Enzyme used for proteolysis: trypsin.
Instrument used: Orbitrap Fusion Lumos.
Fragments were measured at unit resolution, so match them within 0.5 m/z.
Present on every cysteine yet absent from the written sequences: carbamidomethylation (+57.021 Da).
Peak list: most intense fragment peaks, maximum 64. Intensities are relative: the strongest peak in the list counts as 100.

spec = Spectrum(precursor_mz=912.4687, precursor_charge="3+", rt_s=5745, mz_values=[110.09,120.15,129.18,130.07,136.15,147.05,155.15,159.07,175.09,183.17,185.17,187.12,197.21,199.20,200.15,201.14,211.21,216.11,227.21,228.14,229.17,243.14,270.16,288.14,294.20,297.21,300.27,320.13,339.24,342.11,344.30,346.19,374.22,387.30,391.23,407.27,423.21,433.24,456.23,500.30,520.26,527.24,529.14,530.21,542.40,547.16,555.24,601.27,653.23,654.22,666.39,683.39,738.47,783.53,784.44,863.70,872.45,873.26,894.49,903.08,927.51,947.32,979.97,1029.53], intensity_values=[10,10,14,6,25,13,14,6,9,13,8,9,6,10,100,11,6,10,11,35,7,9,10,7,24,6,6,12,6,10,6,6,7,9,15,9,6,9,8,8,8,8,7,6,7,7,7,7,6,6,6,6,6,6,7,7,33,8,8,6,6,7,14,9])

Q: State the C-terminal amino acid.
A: K (lysine).

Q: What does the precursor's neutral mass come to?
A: 2734.384 Da, i.e. (m/z − 1.00728) × 3.

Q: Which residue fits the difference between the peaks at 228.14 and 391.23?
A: Delta = 163.09; match: tyrosine (Y) (residue mass 163.06).

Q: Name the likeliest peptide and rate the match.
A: NIYSSIVSQPEDNVNKYTYLIFK (prob. 0.99)

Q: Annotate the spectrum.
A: {"120.15": "immonium F", "129.18": "y1-H2O", "136.15": "immonium Y", "147.05": "y1", "200.15": "a2", "211.21": "b2-NH3", "228.14": "b2", "294.20": "y2", "374.22": "b3-NH3", "391.23": "b3", "407.27": "y3", "520.26": "y4", "547.16": "b5-H2O", "666.39": "y5-NH3", "683.39": "y5", "784.44": "y6", "872.45": "y14(2+)", "927.51": "y15-H2O(2+)", "979.97": "y16(2+)", "1029.53": "y17(2+)"}

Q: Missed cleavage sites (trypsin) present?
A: Missed sites: 1, after K16.

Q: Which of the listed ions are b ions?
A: b2 and b3.

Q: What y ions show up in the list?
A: y1, y2, y3, y4, y5, y6, y14, y16 and y17.

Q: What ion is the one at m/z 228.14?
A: It is b2 at m/z 228.14: the first 2 residues (NI), charge 1+.